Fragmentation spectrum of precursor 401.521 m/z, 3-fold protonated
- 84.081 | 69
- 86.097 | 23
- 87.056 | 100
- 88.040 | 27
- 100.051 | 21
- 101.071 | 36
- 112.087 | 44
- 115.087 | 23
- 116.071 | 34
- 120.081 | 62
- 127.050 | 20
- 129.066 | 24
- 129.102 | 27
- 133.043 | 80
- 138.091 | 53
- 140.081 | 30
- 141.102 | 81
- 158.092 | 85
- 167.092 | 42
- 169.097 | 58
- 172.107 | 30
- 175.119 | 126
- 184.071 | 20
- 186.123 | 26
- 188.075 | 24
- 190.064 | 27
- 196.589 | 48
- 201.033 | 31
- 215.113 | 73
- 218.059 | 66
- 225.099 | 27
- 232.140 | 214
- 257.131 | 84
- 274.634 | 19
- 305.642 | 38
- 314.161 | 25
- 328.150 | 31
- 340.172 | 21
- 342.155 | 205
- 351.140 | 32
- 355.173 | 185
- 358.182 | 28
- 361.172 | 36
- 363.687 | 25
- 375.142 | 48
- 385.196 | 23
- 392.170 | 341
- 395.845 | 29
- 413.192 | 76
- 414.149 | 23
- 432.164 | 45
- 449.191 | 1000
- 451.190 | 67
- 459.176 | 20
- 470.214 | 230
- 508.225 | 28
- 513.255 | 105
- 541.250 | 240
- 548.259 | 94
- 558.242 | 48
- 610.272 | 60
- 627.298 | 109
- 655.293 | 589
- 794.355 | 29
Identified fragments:
87.056 → imm N
101.071 → internal AG-CO
112.087 → imm R-NH3
120.081 → imm F
129.066 → internal AG
133.043 → imm C(cam)
158.092 → y1-NH3
175.119 → y1
188.075 → y3-NH3 2+
190.064 → internal GC(cam)-CO
196.589 → y3 2+
215.113 → y2-NH3
218.059 → internal GC(cam)
225.099 → y4 2+
232.140 → y2
274.634 → y5 2+
314.161 → a2
328.150 → b6 2+
342.155 → b2
375.142 → y3-NH3
385.196 → a3
392.170 → y3
395.845 → precursor-NH3 3+
413.192 → b3
432.164 → y4-NH3
449.191 → y4
470.214 → b4
513.255 → a5
541.250 → b5
548.259 → y5
627.298 → a6
655.293 → b6
794.355 → b8-NH3
Best candidate: (cam)-FHAGANVGC(cam)GR (prob. 0.60) / FH(cam)AGANVGC(cam)GR (prob. 0.10)
The fragments leave the site open.

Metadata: Proteolysis: trypsin. Fragment ions were generated by HCD.